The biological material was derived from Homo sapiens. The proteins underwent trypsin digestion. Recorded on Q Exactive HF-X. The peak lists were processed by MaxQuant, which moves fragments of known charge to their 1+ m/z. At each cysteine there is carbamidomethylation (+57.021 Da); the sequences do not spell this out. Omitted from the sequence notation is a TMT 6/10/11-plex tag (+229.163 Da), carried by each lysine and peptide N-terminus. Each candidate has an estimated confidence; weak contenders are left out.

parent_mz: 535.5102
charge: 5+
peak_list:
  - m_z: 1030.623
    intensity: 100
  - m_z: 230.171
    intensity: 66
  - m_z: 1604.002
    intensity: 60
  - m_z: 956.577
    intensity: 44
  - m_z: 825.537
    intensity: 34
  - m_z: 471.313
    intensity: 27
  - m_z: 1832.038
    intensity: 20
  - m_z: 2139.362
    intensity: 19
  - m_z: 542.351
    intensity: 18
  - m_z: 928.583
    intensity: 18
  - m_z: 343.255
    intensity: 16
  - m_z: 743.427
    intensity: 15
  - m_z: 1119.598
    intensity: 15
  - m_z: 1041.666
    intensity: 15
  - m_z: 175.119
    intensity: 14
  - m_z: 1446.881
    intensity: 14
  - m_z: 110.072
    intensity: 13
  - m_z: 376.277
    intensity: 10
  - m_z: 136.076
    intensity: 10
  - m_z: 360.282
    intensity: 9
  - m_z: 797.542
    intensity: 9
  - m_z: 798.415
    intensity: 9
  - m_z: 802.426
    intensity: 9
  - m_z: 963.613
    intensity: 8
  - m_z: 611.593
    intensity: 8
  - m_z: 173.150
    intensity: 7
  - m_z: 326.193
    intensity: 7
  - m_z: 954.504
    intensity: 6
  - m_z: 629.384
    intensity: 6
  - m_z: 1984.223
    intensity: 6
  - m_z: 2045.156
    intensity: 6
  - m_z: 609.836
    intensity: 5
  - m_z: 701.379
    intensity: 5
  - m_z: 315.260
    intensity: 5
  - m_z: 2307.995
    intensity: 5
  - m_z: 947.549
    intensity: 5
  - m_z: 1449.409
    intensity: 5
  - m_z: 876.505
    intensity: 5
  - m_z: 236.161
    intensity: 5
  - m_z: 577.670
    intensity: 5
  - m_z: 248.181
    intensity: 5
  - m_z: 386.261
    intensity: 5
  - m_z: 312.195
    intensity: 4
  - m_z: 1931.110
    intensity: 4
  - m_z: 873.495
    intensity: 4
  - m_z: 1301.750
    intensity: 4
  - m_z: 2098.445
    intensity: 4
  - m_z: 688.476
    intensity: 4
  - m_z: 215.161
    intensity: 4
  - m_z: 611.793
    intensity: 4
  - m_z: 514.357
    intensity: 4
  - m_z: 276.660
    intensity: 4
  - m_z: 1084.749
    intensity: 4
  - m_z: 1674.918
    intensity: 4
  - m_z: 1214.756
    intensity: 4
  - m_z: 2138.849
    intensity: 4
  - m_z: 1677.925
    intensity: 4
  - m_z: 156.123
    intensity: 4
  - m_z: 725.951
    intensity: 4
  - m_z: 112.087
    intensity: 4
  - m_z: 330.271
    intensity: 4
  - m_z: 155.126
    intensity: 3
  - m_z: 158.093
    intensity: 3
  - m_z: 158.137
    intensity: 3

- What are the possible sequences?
  LQASNVTNKNDPKSINSR
Estimated confidence: almost certain
Alternative assignments: none close

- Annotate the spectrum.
  175.119 -> y1, 1030.623 -> y7, 577.670 -> y11+++, 1832.038 -> y12, 1931.110 -> y13, 2045.156 -> y14, 343.255 -> b1, 471.313 -> b2, 542.351 -> b3, 629.384 -> b4, 743.427 -> b5, 158.093 -> y1-NH3, 315.260 -> a1, 514.357 -> a3, 701.379 -> int(NKND), 112.087 -> Imm-R-NH3, 230.171 -> cleaved tag